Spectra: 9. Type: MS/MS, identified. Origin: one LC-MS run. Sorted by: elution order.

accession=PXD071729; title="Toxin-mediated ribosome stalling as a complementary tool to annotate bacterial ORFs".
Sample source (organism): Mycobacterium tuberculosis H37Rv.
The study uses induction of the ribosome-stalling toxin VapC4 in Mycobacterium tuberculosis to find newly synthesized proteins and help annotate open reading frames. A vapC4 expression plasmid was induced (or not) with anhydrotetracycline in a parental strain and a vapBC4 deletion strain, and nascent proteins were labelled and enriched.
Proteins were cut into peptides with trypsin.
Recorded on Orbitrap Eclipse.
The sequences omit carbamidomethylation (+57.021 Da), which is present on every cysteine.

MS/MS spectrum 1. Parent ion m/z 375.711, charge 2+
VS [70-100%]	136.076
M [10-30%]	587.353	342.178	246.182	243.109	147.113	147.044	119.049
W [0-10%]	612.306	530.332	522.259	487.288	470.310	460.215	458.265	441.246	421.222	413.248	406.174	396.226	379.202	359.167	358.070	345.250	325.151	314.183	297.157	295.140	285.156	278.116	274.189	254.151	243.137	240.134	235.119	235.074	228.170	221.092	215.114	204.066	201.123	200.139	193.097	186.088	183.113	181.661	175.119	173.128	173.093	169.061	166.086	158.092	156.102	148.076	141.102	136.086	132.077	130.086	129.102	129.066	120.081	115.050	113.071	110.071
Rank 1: YGGQVVK
Confidence: 0.99
Share of listed intensity explained: 67%
Marked peaks: 147.11 is y(1)+; 246.18 is y(2)+; 345.25 is y(3)+; 530.33 is y(5)+; 587.35 is y(6)+; 221.09 is b(2)+; 278.12 is b(3)+; 406.17 is b(4)+; 129.10 is y(1)-H2O+; 130.09 is y(1)-NH3+; 228.17 is y(2)-H2O+; 193.10 is a(2)+; 115.05 is internal GG; 158.09 is internal GQ-CO; 186.09 is internal GQ; 243.11 is internal GGQ; 285.16 is internal GQV; 342.18 is internal GGQV; 136.08 is immonium Y

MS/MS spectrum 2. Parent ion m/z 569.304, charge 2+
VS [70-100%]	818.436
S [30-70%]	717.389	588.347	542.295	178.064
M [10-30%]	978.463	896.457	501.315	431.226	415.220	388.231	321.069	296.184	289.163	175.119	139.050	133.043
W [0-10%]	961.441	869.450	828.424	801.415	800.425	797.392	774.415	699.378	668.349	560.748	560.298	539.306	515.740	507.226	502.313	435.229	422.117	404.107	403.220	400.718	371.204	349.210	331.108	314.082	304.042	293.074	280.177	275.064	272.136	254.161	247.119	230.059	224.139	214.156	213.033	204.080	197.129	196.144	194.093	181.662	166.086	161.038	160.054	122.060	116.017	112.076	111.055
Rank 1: QLVEENHLR
Confidence: 0.90
Share of listed intensity explained: 8%
Marked peaks: 175.12 is y(1)+; 539.31 is y(4)+; 668.35 is y(5)+; 797.39 is y(6)+; 896.46 is y(7)+; 224.14 is b(2)-H2O+; 214.16 is a(2)+; 560.30 is p-H2O++
Likely interfering peptide: CCTESLVNR, 2+, precursor 569.75. Ions: 289.16 is y(2)+; 321.07 is b(2)+; 388.23 is y(3)+; 422.12 is b(3)+; 501.32 is y(4)+; 588.35 is y(5)+; 717.39 is y(6)+; 818.44 is y(7)+; 978.46 is y(8)+

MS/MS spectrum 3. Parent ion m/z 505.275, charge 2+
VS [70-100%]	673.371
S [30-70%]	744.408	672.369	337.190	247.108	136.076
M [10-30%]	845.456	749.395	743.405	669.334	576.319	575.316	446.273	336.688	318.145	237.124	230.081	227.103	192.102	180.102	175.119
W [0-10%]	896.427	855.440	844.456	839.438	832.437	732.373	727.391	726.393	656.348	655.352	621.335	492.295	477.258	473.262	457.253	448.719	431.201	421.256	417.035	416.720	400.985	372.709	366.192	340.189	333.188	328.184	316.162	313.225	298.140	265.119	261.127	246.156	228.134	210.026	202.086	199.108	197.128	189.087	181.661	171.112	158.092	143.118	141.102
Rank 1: AVGLPDQPGR
Confidence: 0.90
Share of listed intensity explained: 8%
Marked peaks: 175.12 is y(1)+; 457.25 is y(4)+; 669.33 is y(6)+; 839.44 is y(8)+; 171.11 is b(2)+; 228.13 is b(3)+; 158.09 is y(1)-NH3+; 143.12 is a(2)+
Likely interfering peptide: YTAPEISAR, 2+, precursor 504.26. Ions: 246.16 is y(2)+; 265.12 is b(2)+; 333.19 is y(3)+; 446.27 is y(4)+; 575.32 is y(5)+; 672.37 is y(6)+; 743.41 is y(7)+; 844.46 is y(8)+

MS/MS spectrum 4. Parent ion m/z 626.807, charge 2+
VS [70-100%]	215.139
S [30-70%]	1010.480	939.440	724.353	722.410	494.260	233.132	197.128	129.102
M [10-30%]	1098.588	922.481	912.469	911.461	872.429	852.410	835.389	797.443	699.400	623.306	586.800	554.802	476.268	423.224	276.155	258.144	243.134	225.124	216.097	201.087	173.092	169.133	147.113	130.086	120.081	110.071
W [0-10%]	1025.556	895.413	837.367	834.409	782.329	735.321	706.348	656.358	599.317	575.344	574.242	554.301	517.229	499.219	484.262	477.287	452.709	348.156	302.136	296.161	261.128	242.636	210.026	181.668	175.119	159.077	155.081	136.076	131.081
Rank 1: ELASQTEAFEK
Confidence: 0.99
Share of listed intensity explained: 57%
Marked peaks: 147.11 is y(1)+; 276.16 is y(2)+; 423.22 is y(3)+; 494.26 is y(4)+; 623.31 is y(5)+; 724.35 is y(6)+; 852.41 is y(7)+; 939.44 is y(8)+; 1010.48 is y(9)+; 243.13 is b(2)+; 129.10 is y(1)-H2O+; 130.09 is y(1)-NH3+; 258.14 is y(2)-H2O+; 835.39 is y(7)-NH3+; 225.12 is b(2)-H2O+; 296.16 is b(3)-H2O+; 215.14 is a(2)+; 131.08 is internal AS-CO; 159.08 is internal AS; 173.09 is internal EA-CO; 201.09 is internal EA; 216.10 is internal SQ; 302.14 is internal TEA; 348.16 is internal EAF; 120.08 is immonium F

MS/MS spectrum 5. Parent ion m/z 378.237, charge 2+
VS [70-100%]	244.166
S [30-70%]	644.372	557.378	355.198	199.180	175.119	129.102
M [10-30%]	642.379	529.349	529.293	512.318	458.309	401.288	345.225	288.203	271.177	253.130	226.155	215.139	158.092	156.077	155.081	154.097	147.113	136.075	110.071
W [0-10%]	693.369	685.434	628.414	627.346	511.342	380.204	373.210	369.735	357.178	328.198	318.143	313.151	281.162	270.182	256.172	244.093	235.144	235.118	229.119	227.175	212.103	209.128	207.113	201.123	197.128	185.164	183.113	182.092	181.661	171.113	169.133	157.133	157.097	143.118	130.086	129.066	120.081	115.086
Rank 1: LLGVEPK
Confidence: 0.99
Share of listed intensity explained: 35%
Marked peaks: 147.11 is y(1)+; 244.17 is y(2)+; 373.21 is y(3)+; 529.29 is y(5)+; 642.38 is y(6)+; 227.18 is b(2)+; 129.10 is y(1)-H2O+; 130.09 is y(1)-NH3+; 226.16 is y(2)-H2O+; 355.20 is y(3)-H2O+; 199.18 is a(2)+; 270.18 is internal LGV
Likely interfering peptide: AGAGVLLR, 2+, precursor 378.74. Ions: 129.07 is b(2)+; 175.12 is y(1)+; 288.20 is y(2)+; 401.29 is y(3)+; 557.38 is y(5)+; 628.41 is y(6)+; 685.43 is y(7)+

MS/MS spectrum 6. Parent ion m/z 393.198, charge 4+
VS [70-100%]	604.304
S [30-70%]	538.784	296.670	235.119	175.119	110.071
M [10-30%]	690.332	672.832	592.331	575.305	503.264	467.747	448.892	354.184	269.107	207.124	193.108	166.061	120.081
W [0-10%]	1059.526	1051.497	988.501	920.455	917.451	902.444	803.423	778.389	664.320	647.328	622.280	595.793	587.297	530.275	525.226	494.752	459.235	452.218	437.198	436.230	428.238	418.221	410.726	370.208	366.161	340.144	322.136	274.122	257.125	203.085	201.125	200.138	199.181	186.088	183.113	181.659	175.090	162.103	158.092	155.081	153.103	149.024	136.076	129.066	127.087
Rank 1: GAPHMAANLDFNRR
Confidence: 0.99
Share of listed intensity explained: 82%
Marked peaks: 175.12 is y(1)+; 592.33 is y(4)+; 296.67 is y(4)++; 354.18 is y(5)++; 410.73 is y(6)++; 467.75 is y(7)++; 503.26 is y(8)++; 538.78 is y(9)++; 604.30 is y(10)++; 672.83 is y(11)++; 448.89 is y(11)+++; 129.07 is b(2)+; 158.09 is y(1)-NH3+; 428.24 is y(3)-NH3+; 575.31 is y(4)-NH3+; 690.33 is y(5)-NH3+; 803.42 is y(6)-NH3+; 459.24 is y(7)-NH3++; 988.50 is y(8)-NH3+; 494.75 is y(8)-NH3++; 1059.53 is y(9)-NH3+; 530.28 is y(9)-NH3++; 595.79 is y(10)-NH3++; 664.32 is y(11)-NH3++; 175.09 is internal MA-CO; 186.09 is internal AN; 203.09 is internal MA; 207.12 is internal PH-CO; 235.12 is internal PH; 257.13 is internal AAN; 269.11 is internal HM; 274.12 is internal MAA; 340.14 is internal HMA; 366.16 is internal PHM; 370.21 is internal AANL; 418.22 is internal FNR; 437.20 is internal APHM; 622.28 is internal PHMAAN; 110.07 is immonium H; 120.08 is immonium F

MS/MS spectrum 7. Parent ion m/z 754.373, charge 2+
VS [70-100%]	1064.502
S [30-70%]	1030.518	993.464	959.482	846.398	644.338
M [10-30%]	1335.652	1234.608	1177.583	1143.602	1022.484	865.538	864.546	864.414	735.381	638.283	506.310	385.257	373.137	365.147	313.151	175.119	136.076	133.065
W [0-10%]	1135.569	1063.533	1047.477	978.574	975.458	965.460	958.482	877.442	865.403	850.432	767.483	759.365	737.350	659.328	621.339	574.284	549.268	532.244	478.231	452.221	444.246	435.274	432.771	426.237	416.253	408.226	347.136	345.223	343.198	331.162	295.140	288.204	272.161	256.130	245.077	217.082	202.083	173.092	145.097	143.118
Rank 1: ATTGLAEENDAFLR
Confidence: 0.99
Share of listed intensity explained: 42%
Marked peaks: 175.12 is y(1)+; 288.20 is y(2)+; 435.27 is y(3)+; 506.31 is y(4)+; 621.34 is y(5)+; 735.38 is y(6)+; 993.46 is y(8)+; 1064.50 is y(9)+; 1177.58 is y(10)+; 1234.61 is y(11)+; 1335.65 is y(12)+; 173.09 is b(2)+; 331.16 is b(4)+; 444.25 is b(5)+; 975.46 is y(8)-H2O+; 1047.48 is y(9)-NH3+; 659.33 is y(12)-H2O++; 256.13 is b(3)-H2O+; 313.15 is b(4)-H2O+; 426.24 is b(5)-H2O+; 145.10 is a(2)+; 416.25 is a(5)+; 272.16 is internal TGL; 343.20 is internal TGLA; 373.14 is internal EEN

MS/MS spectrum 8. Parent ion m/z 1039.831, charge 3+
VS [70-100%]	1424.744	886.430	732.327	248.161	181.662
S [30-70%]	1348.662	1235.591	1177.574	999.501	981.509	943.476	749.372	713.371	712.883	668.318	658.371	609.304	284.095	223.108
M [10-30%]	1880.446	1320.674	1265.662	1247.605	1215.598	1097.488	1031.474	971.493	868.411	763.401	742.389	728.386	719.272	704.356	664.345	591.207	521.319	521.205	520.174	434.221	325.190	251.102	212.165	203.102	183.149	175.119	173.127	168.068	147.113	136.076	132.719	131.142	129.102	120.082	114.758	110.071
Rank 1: SYGDNAQNGGGLVIDMTPLNTIHSIDADTK
Confidence: 0.90
Share of listed intensity explained: 45%
Marked peaks: 147.11 is y(1)+; 248.16 is y(2)+; 434.22 is y(4)+; 749.37 is y(7)+; 886.43 is y(8)+; 999.50 is y(9)+; 664.35 is y(12)++; 1424.74 is y(13)+; 712.88 is y(13)++; 763.40 is y(14)++; 251.10 is b(2)+; 129.10 is y(1)-H2O+; 868.41 is y(8)-H2O+; 981.51 is y(9)-H2O+; 704.36 is y(13)-NH3++; 520.17 is b(5)-NH3+; 591.21 is b(6)-NH3+; 719.27 is b(7)-NH3+; 223.11 is a(2)+; 325.19 is internal PLN; 110.07 is immonium H; 136.08 is immonium Y

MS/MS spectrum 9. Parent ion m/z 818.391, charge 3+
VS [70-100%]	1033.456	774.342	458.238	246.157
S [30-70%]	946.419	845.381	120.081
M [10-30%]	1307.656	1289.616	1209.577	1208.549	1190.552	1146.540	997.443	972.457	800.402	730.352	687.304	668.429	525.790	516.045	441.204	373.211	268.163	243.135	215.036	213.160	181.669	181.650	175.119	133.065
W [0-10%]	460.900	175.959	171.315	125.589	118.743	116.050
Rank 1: GGFSGGTIASMLEVLSTASNDPDAR
Confidence: 0.90
Share of listed intensity explained: 74%
Marked peaks: 175.12 is y(1)+; 246.16 is y(2)+; 458.24 is y(4)+; 687.30 is y(6)+; 774.34 is y(7)+; 845.38 is y(8)+; 946.42 is y(9)+; 1033.46 is y(10)+; 1146.54 is y(11)+; 1208.55 is b(13)+; 1307.66 is b(14)+; 441.20 is y(4)-NH3+; 730.35 is b(9)-H2O+; 1190.55 is b(13)-H2O+; 1289.62 is b(14)-H2O+; 213.16 is internal VL; 243.14 is internal LE; 373.21 is internal TIAS; 120.08 is immonium F